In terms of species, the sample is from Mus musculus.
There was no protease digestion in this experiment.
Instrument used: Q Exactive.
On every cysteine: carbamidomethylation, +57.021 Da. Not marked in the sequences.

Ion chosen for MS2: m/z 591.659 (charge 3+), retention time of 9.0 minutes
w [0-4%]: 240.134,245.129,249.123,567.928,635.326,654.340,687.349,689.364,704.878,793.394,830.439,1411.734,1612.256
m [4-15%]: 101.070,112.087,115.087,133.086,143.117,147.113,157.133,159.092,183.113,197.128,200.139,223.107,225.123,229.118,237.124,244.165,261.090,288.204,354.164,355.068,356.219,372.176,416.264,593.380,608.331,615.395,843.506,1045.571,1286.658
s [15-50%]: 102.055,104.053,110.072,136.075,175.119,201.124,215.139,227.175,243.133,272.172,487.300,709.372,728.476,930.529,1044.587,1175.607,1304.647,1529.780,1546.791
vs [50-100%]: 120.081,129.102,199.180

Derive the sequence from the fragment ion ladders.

Precursor (3+) at m/z 591.659: neutral mass 1771.955 Da.

y series read C-terminus first; origin at water plus a proton (19.018):
y1 175.119: +156.101 = R
y2 288.204: +113.085 = L/I
y3 416.264: +128.060 = Q
y4 487.300: +71.036 = A
y5 615.395: +128.095 = K
y6 728.476: +113.081 = L/I
y7 843.506: +115.030 = D
y8 930.529: +87.023 = S
y9 1044.587: +114.058 = N
y(n) 1546.791: +502.204 = residues left unassigned
From the final y ion to the full peptide (MH+): 226.17 = maybe L/I + L/I

b ions in order from the N-terminus, measured from a proton (1.007):
b2 227.175: +226.168 = maybe L/I + L/I
b3 356.219: +129.044 = E
b(n) 1286.658: +930.439 = residues left unassigned

The complement of y 1044.587 lies 373.16 from b 356.219: residues left unassigned

From these steps alone: [226.168 Da]E[373.16 Da]NSDLKAQLR. Mass does not tell L from I, so L stands for either.

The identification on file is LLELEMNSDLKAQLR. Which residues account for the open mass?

226.168 Da is LL, whose residues add up to 226.168.
373.16 Da is LEM, whose residues add up to 373.167.
Total: 1771.950 Da calculated, 1771.955 Da from the precursor.

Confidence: 99%
Peak assignments:
101.070  immonium Q
102.055  immonium E
104.053  immonium M
112.087  immonium R-NH3
175.119  y1
199.180  a2
200.139  int KA
201.124  int DL-CO
215.139  int LE-CO
225.123  int LE-H2O
227.175  b2
229.118  int DL
243.133  int LE
261.090  int EM
288.204  y2
354.164  int ELE-H2O
356.219  b3
372.176  int ELE
416.264  y3
487.300  y4
615.395  y5
635.326  b11-NH3(2+)
709.372  y12(2+)
728.476  y6
830.439  y14(2+)
843.506  y7
930.529  y8
1044.587  y9
1175.607  y10
1286.658  b11
1304.647  y11
1529.780  y13-NH3
1546.791  y13